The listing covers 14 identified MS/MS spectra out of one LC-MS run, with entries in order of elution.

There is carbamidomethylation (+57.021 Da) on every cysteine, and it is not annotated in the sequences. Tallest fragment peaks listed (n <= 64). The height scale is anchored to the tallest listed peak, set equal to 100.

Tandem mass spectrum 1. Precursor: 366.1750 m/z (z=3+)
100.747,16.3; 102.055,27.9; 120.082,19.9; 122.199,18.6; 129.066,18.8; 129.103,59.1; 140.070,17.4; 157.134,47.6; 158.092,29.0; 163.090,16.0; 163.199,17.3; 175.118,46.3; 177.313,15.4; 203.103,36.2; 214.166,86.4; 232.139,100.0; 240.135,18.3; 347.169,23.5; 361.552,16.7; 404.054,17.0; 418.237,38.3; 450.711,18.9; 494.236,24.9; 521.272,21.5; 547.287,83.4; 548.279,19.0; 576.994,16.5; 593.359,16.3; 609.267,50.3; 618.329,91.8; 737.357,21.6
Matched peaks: 175.118 [y1 +R], 232.139 [y2 +G], 347.169 [y3 +D], 494.236 [y4 +F], 609.267 [y5 +D], 737.357 [y6 +K], 158.092 [y1-NH3], 203.103 [a2], 102.055 [imm E], 120.082 [imm F]
Peptide call: TEQKDFDGR via the M+1 peak (99%)
Modified residues: none | Calculated monoisotopic mass: 1094.4993 Da | From protein: Alpha-crystallin (hspX, P9WMK1) | Residues the ladder does not order: T1-Q3

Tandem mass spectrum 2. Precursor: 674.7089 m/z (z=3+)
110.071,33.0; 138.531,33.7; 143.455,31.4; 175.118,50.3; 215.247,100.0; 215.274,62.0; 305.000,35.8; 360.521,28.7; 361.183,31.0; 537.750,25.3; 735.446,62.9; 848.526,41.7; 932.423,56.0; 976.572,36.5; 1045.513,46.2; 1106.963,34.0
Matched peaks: 175.118 [y1 +R], 361.183 [y3 +AD], 932.423 [y8], 1045.513 [y9 +I], 735.446 [b7], 848.526 [b8 +L], 976.572 [b9 +Q]
Peptide call: VRPATPLLQIDTQQVADR via the M+1 peak (90%)
Modified residues: none | Calculated monoisotopic mass: 2020.1065 Da | From protein: Cell division protein FtsQ (ftsQ, P9WNA1) | Residues the ladder does not order: V1-L7, D11-V15, A16-D17

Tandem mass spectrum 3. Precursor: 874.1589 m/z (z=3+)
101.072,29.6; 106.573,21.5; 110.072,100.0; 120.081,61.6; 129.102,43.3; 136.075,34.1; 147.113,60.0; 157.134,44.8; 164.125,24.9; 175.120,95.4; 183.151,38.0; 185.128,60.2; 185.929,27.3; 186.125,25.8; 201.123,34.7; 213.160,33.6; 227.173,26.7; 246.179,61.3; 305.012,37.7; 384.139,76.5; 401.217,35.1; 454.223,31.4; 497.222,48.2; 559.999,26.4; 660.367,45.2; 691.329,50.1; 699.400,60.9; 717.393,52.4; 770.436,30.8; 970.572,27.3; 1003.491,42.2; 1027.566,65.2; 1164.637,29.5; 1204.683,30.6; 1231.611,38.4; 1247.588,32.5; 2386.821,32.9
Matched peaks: 147.113 [y1 +K], 246.179 [y2 +V], 699.400 [y7], 770.436 [y8 +A], 970.572 [y10 +SL], 1027.566 [y11 +G], 1164.637 [y12 +H], 185.128 [b2 +AL], 717.393 [b7], 129.102 [y1-H2O], 157.134 [a2], 110.072 [imm H]
Peptide call: ALANPIHPSGGITILHGSLAPEGAVVK via the M+1 peak (90%)
Modified residues: none | Calculated monoisotopic mass: 2618.4544 Da | From protein: Dihydroxy-acid dehydratase (ilvD, P9WKJ5) | Residues the ladder does not order: A1-L2, A3-H7, P8-L15, S18-L19, P21-V25

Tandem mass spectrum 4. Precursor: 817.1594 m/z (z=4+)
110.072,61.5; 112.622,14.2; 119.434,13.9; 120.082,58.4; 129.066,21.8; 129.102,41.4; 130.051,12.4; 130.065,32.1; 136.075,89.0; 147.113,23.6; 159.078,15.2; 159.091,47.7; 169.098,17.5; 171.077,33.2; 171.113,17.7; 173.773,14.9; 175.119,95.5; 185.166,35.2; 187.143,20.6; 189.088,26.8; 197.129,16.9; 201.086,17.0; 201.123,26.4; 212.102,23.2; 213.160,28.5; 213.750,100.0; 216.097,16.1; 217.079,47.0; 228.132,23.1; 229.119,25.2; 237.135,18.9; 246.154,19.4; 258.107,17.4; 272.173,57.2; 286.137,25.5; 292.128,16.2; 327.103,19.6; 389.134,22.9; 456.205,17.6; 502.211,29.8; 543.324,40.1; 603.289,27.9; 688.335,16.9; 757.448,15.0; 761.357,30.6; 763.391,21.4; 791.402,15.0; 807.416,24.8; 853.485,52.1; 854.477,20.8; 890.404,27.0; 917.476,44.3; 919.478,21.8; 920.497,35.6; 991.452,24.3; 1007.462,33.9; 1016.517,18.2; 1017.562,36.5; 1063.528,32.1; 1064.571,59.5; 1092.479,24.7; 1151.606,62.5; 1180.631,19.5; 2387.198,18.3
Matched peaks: 175.119 [y1 +R], 543.324 [y5], 853.485 [y9], 1064.571 [y11 +PN], 1151.606 [y12 +S], 1016.517 [y30 3+], 217.079 [b2 +TD], 389.134 [b4 +DG], 502.211 [b5 +L], 1007.462 [b19 2+], 991.452 [b10-H2O], 189.088 [a2], 212.102 [internal PGG], 286.137 [internal DGL], 110.072 [imm H], 159.091 [imm W]
Peptide call: TDDGLVGDVHPDVWELAGHVSPNPGGVGPLTR via the M+2 peak (90%)
Modified residues: none | Calculated monoisotopic mass: 3262.6007 Da | From protein: Bifunctional protein FolD (folD, P9WG81) | Residues the ladder does not order: T1-D2, D3-G4, V6-H19, P22-N23, P24-V27, G28-T31

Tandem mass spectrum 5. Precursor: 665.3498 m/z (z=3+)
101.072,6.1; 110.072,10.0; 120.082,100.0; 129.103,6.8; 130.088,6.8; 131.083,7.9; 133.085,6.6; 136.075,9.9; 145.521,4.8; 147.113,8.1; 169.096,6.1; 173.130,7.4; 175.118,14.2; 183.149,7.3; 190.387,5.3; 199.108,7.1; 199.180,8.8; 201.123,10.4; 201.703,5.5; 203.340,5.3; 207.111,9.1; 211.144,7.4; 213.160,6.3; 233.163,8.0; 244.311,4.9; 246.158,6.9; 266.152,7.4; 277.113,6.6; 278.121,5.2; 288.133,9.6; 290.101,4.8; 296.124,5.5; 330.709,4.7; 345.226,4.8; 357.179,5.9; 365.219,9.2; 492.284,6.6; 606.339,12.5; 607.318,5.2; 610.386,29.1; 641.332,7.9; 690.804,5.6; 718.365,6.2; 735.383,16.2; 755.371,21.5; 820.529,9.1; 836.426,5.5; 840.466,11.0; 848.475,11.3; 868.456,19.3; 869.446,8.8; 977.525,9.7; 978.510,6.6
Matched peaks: 175.118 [y1 +R], 246.158 [y2 +A], 345.226 [y3 +V], 492.284 [y4 +F], 606.339 [y5 +N], 735.383 [y6 +E], 848.475 [y7 +L], 641.332 [b7], 755.371 [b8 +N], 868.456 [b9 +L], 718.365 [y6-NH3], 840.466 [a9], 357.179 [internal LEN], 120.082 [imm F]
Peptide call: VADRAGANLFELENFVAR via the M+2 peak (99%)
Modified residues: none | Calculated monoisotopic mass: 1991.0225 Da | From protein: Bacterioferritin BfrB (bfrB, P9WNE5) | Residues the ladder does not order: V1-A7, F10-E11

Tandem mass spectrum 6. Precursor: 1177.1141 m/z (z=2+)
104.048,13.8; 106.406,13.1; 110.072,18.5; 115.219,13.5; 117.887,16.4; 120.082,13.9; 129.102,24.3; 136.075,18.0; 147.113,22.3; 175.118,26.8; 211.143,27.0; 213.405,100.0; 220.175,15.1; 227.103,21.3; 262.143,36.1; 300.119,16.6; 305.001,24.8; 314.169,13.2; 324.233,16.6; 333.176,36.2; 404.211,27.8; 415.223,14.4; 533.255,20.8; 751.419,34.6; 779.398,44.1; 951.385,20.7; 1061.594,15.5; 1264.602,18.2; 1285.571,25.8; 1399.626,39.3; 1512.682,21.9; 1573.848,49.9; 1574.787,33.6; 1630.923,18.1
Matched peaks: 147.113 [y1 +K], 262.143 [y2 +D], 333.176 [y3 +A], 404.211 [y4 +A], 533.255 [y5 +E], 1264.602 [y12], 779.398 [b7], 129.102 [y1-H2O], 110.072 [imm H]
Peptide call: ILTEANHPLVTLVATMDEAADK via the M+1 peak (90%)
Modified residues: none | Calculated monoisotopic mass: 2351.2043 Da | From protein: Succinate--CoA ligase [ADP-forming] subunit beta (sucC, P9WGC5) | Residues the ladder does not order: I1-H7, P8-V10, T11-D17

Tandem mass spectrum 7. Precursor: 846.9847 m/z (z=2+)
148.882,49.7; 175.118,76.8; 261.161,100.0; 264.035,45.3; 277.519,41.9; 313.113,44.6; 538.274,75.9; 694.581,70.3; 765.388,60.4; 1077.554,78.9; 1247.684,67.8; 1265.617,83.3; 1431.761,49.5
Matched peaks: 175.118 [y1 +R], 538.274 [y4 +PHE], 765.388 [y7 +GAV], 1247.684 [y12], 261.161 [b2 +LF]
Peptide call: LFAIGLALQGAVPHER via the M+1 peak (90%)
Modified residues: none | Calculated monoisotopic mass: 1690.9519 Da | From protein: Oxygen sensor histidine kinase response regulator DevS/DosS (devS, P9WGK3) | Residues the ladder does not order: L1-F2, A3-I4, G5-Q9, G10-V12, P13-E15

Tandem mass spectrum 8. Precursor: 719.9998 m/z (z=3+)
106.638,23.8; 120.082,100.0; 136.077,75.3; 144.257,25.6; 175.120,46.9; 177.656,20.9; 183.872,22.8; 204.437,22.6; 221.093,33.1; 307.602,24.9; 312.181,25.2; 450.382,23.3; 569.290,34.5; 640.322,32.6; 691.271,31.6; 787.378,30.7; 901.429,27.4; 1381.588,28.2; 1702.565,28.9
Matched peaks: 175.120 [y1 +R], 312.181 [y2 +H], 569.290 [y5 +GAE], 640.322 [y6 +A], 787.378 [y7 +F], 901.429 [y8 +N], 221.093 [b2 +YG], 120.082 [imm F], 136.077 [imm Y]
Peptide call: YGSDGSVLACVFNFAGAEHR via the M+1 peak (90%)
Modified residues: only the fixed ones | Calculated monoisotopic mass: 2155.9745 Da | From protein: 1,4-alpha-glucan branching enzyme GlgB (glgB, P9WN45) | Residues the ladder does not order: Y1-G2, S3-F12, G16-E18

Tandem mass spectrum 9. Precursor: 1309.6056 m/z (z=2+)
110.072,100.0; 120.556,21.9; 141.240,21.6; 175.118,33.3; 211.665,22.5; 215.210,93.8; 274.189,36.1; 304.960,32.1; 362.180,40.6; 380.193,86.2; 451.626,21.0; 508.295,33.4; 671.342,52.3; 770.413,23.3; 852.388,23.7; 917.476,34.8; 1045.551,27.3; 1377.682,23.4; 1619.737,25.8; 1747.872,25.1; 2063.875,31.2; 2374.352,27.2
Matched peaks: 175.118 [y1 +R], 274.189 [y2 +V], 508.295 [y4 +AY], 671.342 [y5 +Y], 770.413 [y6 +V], 917.476 [y7 +F], 1045.551 [y8 +Q], 1619.737 [y13], 380.193 [b3 +ELH], 362.180 [b3-H2O], 852.388 [b9-H2O], 110.072 [imm H]
Peptide call: ELHSSGSTAQENAMEQFVYAYVR via the M+1 peak (90%)
Modified residues: none | Calculated monoisotopic mass: 2616.1915 Da | From protein: Phosphate-binding protein PstS 2 (pstS2, P9WGT9) | Residues the ladder does not order: E1-H3, S4-Q10, E11-E15, A20-Y21

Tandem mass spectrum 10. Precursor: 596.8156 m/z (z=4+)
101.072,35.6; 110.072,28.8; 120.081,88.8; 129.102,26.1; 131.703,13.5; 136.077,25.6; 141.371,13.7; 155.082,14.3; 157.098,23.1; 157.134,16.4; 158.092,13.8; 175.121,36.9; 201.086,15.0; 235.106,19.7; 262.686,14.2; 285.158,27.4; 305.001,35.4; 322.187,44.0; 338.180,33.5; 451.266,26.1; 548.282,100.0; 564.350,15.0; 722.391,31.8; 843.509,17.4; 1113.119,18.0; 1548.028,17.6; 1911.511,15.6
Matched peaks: 175.121 [y1 +R], 322.187 [y2 +F], 548.282 [y4 +PE], 338.180 [b3 +SLH], 451.266 [b4 +L], 564.350 [b5 +I], 158.092 [y1-NH3], 155.082 [internal PG], 101.072 [imm Q], 110.072 [imm H], 120.081 [imm F]
Peptide call: SLHLILSHFQMPGFQVPEFR via the M+1 peak (90%)
Modified residues: none | Calculated monoisotopic mass: 2382.2307 Da | From protein: Putative acyl-[acyl-carrier-protein] desaturase DesA1 (desA1, P9WNZ7) | Residues the ladder does not order: S1-H3, L6-V16, P17-E18

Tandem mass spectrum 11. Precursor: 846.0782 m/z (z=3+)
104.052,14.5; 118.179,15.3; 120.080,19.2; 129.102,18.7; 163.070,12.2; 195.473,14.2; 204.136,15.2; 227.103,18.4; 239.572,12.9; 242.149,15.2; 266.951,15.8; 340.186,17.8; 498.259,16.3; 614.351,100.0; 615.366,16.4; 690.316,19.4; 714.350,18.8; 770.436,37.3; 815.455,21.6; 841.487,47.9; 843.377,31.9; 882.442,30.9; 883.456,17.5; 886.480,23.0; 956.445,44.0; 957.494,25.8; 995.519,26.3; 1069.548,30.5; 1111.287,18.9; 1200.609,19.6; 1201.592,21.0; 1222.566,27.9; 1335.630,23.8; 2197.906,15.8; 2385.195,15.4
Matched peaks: 714.350 [y6], 843.377 [y7 +E], 1069.548 [y9 +LI], 1200.609 [y10 +M], 690.316 [b6], 1222.566 [b12], 1335.630 [b13 +L], 129.102 [y1-H2O], 1201.592 [y22-H2O 2+], 242.149 [internal GAL], 104.052 [imm M], 120.080 [imm F]
Peptide call: DRDGFVFGEAGALMLIETEEHAK via the M+1 peak (90%)
Modified residues: none | Calculated monoisotopic mass: 2534.2111 Da | From protein: 3-oxoacyl-[acyl-carrier-protein] synthase 1 (kasA, P9WQD9) | Residues the ladder does not order: D1-V6, F7-A12, T18-K23

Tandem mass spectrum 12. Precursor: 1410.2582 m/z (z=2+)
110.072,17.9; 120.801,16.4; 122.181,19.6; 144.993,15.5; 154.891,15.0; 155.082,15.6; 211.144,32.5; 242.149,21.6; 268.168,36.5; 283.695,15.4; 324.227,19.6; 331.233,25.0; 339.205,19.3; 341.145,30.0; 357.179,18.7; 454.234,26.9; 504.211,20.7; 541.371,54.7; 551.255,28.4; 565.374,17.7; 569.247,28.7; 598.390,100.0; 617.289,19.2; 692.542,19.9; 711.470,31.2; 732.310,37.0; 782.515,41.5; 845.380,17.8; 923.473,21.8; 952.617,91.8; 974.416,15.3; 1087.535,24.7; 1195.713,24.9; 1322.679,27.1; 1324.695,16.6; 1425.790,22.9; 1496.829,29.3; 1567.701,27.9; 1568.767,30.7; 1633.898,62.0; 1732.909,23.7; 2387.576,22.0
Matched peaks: 331.233 [y3 +LAK], 541.371 [y5 +PL], 598.390 [y6 +G], 711.470 [y7 +L], 782.515 [y8 +A], 952.617 [y10 +GI], 1195.713 [y13 +GAD], 1425.790 [y15 +TE], 1496.829 [y16 +A], 1633.898 [y17 +H], 504.211 [b5], 617.289 [b6 +I], 732.310 [b7 +D], 1322.679 [b12], 155.082 [internal PG], 211.144 [internal PL], 242.149 [internal LQ], 324.227 [internal PLL], 339.205 [internal ALGP], 341.145 [internal PGGE], 357.179 [internal DLQ], 110.072 [imm H]
Peptide call: YPGGEIDLQIVHATEGADGIALGPLLAK via the M+1 peak (90%)
Modified residues: none | Calculated monoisotopic mass: 2817.4913 Da | From protein: Citrate synthase 1 (gltA2, P9WPD5) | Residues the ladder does not order: Y1-E5, L8-V11, T14-E15, G16-D18, G19-I20, P24-L25, L26-K28

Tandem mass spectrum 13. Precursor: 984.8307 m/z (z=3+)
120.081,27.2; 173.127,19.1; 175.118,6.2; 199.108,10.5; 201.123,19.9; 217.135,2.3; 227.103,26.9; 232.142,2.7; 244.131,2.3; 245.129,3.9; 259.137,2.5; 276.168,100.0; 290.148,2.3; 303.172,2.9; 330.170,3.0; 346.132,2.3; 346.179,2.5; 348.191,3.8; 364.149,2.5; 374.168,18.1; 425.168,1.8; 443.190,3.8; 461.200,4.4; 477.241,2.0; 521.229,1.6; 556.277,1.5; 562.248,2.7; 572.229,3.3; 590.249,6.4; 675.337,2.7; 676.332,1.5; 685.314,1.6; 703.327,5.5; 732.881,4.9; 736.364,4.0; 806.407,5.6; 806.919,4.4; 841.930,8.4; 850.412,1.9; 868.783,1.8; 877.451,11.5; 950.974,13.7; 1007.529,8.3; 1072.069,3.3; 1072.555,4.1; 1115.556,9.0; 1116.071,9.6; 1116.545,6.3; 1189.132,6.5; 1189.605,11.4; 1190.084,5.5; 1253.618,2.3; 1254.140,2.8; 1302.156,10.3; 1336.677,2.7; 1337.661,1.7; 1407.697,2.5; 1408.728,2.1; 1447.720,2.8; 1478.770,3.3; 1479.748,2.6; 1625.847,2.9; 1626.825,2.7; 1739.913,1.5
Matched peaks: 175.118 [y1 +R], 276.168 [y2 +T], 736.364 [y6], 732.881 [y13 2+], 806.407 [y14 2+ +F], 841.930 [y15 2+ +A], 877.451 [y16 2+ +A], 950.974 [y17 2+ +F], 1007.529 [y18 2+ +L], 1072.069 [y19 2+ +E], 1115.556 [y20 2+ +S], 1253.618 [y22 2+ +EF], 1302.156 [y23 2+ +P], 201.123 [b2 +SL], 348.191 [b3 +F], 259.137 [y2-NH3], 374.168 [y3-NH3], 521.229 [y4-NH3], 1447.720 [y13-NH3], 556.277 [b5-H2O], 173.127 [a2], 199.108 [internal PT], 217.135 [internal FP-CO], 227.103 [internal PE], 245.129 [internal FP], 290.148 [internal FAA], 364.149 [internal EFS], 461.200 [internal PEFS], 562.248 [internal PTFDT], 703.327 [internal PEFSEL], 120.081 [imm F]
Peptide call: SLFPEFSELFAAFPSFAGLRPTFDTR via the M+2 peak (99%)
Modified residues: none | Calculated monoisotopic mass: 2949.4701 Da | From protein: Alpha-crystallin (hspX, P9WMK1) | Residues the ladder does not order: S1-L2, E5-F6, P14-R20, P21-D24

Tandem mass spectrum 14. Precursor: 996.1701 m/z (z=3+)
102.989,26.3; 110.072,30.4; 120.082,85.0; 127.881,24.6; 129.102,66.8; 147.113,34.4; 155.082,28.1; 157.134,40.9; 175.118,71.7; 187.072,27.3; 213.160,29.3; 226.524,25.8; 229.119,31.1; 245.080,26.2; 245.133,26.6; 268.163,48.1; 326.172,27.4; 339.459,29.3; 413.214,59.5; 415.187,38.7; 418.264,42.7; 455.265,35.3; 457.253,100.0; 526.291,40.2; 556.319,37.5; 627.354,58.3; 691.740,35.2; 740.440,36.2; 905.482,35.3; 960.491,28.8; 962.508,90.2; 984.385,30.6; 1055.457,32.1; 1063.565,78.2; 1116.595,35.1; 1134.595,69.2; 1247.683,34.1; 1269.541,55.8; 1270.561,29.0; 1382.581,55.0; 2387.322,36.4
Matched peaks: 147.113 [y1 +K], 418.264 [y4 +SAL], 905.482 [y9], 962.508 [y10 +G], 1063.565 [y11 +T], 1134.595 [y12 +A], 1247.683 [y13 +L], 1116.595 [y23 2+], 984.385 [b9], 1269.541 [b12 +VAD], 129.102 [y1-H2O], 120.082 [imm F]
Peptide call: GFGDTEFTEVADIIATALATGSSVDVSALK via the M+1 peak (90%)
Modified residues: none | Calculated monoisotopic mass: 2984.4866 Da | From protein: Serine hydroxymethyltransferase 1 (glyA1, P9WGI9) | Residues the ladder does not order: G1-F7, T8-E9, V10-D12, I13-A17, S22-V26, S27-L29

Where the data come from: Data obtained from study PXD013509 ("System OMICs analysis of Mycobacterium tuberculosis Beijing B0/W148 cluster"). Sampled organism(s): Mycobacterium tuberculosis. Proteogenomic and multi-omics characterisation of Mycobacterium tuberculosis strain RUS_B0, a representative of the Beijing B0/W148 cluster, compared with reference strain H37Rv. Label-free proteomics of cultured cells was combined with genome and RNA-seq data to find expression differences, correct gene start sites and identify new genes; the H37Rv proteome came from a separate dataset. Cells grown statically in Middlebrook 7H9 with OADC, bead-beating lysis, SDS/DTT, 1D SDS-PAGE, in-gel trypsin digestion (fractionated or total load), C18 cleanup; nano-LC C18 with Q Exactive HF, data-dependent top-25 HCD. Sample conditions: material: cells; medium: Middlebrook 7H9 with OADC; extract: whole-cell lysate, in-gel trypsin digest. Proteolytic enzyme: trypsin.